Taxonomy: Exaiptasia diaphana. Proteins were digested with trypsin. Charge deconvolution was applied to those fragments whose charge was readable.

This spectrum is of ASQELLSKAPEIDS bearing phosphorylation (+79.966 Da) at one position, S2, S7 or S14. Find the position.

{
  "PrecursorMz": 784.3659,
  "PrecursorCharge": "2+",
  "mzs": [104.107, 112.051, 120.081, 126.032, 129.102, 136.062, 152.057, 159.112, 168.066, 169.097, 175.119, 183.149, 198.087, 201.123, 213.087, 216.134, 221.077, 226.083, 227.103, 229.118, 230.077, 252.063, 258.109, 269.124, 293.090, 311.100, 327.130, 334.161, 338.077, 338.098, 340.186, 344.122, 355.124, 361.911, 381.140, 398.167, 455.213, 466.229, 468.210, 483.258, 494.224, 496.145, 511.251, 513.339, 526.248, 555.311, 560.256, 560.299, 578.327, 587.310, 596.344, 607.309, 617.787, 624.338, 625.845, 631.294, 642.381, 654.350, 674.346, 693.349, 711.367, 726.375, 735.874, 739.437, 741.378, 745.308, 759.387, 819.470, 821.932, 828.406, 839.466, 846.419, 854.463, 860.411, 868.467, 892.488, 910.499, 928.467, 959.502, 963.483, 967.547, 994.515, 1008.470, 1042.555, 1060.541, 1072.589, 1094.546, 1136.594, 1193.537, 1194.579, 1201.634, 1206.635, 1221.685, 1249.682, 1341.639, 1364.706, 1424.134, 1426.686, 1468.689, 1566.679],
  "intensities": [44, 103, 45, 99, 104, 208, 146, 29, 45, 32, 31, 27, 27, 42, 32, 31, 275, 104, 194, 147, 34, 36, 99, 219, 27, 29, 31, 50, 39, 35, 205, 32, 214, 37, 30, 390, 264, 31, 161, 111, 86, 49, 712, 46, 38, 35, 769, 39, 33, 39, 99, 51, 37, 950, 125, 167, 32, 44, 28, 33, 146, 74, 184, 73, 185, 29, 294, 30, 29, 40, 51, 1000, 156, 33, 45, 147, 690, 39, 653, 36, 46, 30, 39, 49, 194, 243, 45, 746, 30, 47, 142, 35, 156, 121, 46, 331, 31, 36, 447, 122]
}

Take y8+ at 846.419, y9+ at 959.502 and y10+ at 1072.589: this evidence fits S2 and not S7. S2 accounts for y5+ at 560.256, y8+ at 846.419 and y9+ at 959.502, which S14 cannot do. S2 is the modified position, so the peptide reads AS[+79.9663]QELLSKAPEIDS.

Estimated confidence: 99%
Annotated peaks:
169.097: int. AP
201.123: int. LS
216.134: int. SK
221.077: y2+
227.103: int. PE
229.118: int. ID
258.109: int. QE
269.124: b3-H3PO4+
334.161: y3+
340.186: int. PEI
398.167: b4-H3PO4+
455.213: int. PEID
496.145: b4+
511.251: b5-H3PO4+
560.256: y5+
617.787: b11++
624.338: b6-H3PO4+
631.294: y6+
711.367: b7-H3PO4+
741.378: y7-H2O+
759.387: y7+
828.406: y8-H2O+
839.466: b8-H3PO4+
846.419: y8+
910.499: b9-H3PO4+
959.502: y9+
1008.470: b9+
1072.589: y10+
1136.594: b11-H3PO4+
1201.634: y11+
1249.682: b12-H3PO4+
1364.706: b13-H3PO4+